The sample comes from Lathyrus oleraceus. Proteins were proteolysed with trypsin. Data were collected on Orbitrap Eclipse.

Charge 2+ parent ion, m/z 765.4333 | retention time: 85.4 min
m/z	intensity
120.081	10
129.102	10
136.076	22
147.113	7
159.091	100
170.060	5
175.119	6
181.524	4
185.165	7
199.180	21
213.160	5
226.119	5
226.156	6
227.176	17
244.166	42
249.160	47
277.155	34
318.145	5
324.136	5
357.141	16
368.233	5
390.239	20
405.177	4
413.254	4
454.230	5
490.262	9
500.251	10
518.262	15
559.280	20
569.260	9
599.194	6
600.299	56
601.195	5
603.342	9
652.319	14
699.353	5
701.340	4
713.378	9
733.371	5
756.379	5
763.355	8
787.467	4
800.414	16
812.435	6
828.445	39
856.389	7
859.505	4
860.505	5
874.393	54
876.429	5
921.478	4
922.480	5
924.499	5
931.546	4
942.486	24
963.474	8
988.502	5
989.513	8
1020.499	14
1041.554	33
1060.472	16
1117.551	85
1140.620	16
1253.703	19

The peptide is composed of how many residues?
Peptide length = 13 residues.

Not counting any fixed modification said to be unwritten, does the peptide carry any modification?
No, there is none to report.

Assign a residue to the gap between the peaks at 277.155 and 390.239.
The distance between the peaks is 113.084, which fits the residue mass of leucine or isoleucine (L/I), 113.084.

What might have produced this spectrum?
1. YILVVNPQLDDLK (prob. 0.99)

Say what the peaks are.
129.102 is y1-H2O, 136.076 is imm. Y, 147.113 is y1, 249.160 is a2, 277.155 is b2, 390.239 is b3, 454.230 is internal PQLD, 569.260 is internal PQLDD, 603.342 is y5, 713.378 is y6-H2O, 828.445 is y7, 942.486 is y8, 1041.554 is y9, 1140.620 is y10, 1253.703 is y11
Probable second peptide in the scan: LLWPGYSLPGSDPK (2+), giving 227.176 is b2, 244.166 is y2, 413.254 is b3, 600.299 is y6, 800.414 is y8, 963.474 is y9, 1020.499 is y10, 1117.551 is y11